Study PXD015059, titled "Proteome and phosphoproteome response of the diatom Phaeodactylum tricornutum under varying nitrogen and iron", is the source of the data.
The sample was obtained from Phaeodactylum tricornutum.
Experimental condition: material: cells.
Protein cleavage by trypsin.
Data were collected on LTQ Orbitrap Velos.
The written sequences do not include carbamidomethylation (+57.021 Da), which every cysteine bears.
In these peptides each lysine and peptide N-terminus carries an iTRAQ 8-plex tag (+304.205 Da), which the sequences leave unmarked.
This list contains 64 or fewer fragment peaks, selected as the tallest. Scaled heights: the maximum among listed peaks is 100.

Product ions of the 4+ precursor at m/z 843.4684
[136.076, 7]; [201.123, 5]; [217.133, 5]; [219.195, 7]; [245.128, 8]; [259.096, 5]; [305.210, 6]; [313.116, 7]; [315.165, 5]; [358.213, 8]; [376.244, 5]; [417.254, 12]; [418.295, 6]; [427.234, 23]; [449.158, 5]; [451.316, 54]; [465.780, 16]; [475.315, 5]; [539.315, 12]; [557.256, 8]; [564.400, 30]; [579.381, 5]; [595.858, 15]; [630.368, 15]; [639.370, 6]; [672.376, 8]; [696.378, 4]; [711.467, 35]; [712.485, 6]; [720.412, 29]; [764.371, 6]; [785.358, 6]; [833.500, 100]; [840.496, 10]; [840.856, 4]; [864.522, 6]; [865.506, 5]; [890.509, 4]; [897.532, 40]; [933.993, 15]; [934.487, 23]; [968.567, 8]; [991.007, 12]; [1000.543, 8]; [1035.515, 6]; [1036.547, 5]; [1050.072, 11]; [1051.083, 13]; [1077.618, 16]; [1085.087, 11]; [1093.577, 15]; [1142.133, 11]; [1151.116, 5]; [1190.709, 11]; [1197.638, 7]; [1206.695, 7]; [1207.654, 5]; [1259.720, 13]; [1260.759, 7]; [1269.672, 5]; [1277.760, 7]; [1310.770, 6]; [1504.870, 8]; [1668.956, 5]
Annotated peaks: 201.123 is int(LS), 217.133 is int(PF-CO), 245.128 is int(PF), 305.210 is intact tag, 315.165 is int(SIN), 358.213 is int(LPF), 376.244 is b1, 451.316 is y1, 475.315 is b2, 557.256 is int(PTSGVD), 564.400 is y2, 711.467 is y3, 720.412 is b5, 833.500 is b6, 897.532 is y5, 933.993 is y15(2+), 934.487 is y15(2+) 13C, 968.567 is y6, 991.007 is y16(2+), 1077.618 is b8, 1190.709 is b9, 1197.638 is y8, 1259.720 is b10-H2O, 1269.672 is y21(2+), 1504.870 is b12
Likeliest peptide: AVSSALPFLSINPTSGVDLDNAGEFLK
Certainty: confident
Not ruled out: none
Mods: only the fixed ones; Bond coverage: 14 of 26; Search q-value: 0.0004; Order not fixed by the main ion series: S3-A5, P7-F8, S10-I11, P13-L19, D20-N21, G23-E24